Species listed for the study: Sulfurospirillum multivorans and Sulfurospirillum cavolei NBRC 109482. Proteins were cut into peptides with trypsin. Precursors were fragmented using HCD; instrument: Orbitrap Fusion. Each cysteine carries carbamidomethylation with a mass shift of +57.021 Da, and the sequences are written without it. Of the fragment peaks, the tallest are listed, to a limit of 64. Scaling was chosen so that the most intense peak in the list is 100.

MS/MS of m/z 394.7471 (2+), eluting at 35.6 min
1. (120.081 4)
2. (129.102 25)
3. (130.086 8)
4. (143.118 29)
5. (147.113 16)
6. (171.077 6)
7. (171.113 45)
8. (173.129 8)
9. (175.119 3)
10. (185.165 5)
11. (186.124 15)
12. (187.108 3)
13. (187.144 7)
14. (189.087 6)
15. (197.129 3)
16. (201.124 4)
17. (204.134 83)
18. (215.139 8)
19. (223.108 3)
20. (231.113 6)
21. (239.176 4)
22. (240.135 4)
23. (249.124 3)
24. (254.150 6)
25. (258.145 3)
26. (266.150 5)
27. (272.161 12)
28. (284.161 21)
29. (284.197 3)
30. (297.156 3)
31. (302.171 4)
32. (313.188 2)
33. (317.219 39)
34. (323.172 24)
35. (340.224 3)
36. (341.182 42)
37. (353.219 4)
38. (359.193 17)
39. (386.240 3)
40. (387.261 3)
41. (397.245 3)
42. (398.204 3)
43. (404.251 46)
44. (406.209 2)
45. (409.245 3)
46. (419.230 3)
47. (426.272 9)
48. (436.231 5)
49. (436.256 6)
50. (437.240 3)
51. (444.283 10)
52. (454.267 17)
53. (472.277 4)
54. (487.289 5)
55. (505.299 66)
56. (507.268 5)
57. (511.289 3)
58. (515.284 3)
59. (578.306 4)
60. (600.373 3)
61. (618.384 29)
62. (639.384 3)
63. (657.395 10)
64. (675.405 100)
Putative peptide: LGLTSIGK, confident
Formula: C35H65N9O11 | Matched intensity: 80% | Taxon: Sulfurospirillum multivorans | Order not fixed by the main ion series: none
Fragment assignments:
* 147.11 = y1
* 204.13 = y2
* 317.22 = y3
* 404.25 = y4
* 505.30 = y5
* 618.38 = y6
* 675.41 = y7
* 171.11 = b2
* 284.20 = b3
* 472.28 = b5
* 129.10 = y1-H2O
* 130.09 = y1-NH3
* 186.12 = y2-H2O
* 187.11 = y2-NH3
* 386.24 = y4-H2O
* 487.29 = y5-H2O
* 600.37 = y6-H2O
* 657.40 = y7-H2O
* 454.27 = b5-H2O
* 143.12 = a2
* 444.28 = a5
* 171.08 = int. TS-H2O
* 173.13 = int. SI-CO
* 187.14 = int. LT-CO
* 189.09 = int. TS
* 197.13 = int. LT-H2O
* 201.12 = int. SI
* 215.14 = int. LT
* 240.14 = int. SIG-H2O
* 254.15 = int. GLT-H2O
* 258.15 = int. SIG
* 272.16 = int. GLT
* 284.16 = int. LTS-H2O
* 302.17 = int. LTS
* 359.19 = int. GLTS
Likely co-fragmented peptide: KYNLSAAFNR [z=3] - y1 175.12, b3 406.21, y3 436.23, y4 507.27, y5 578.31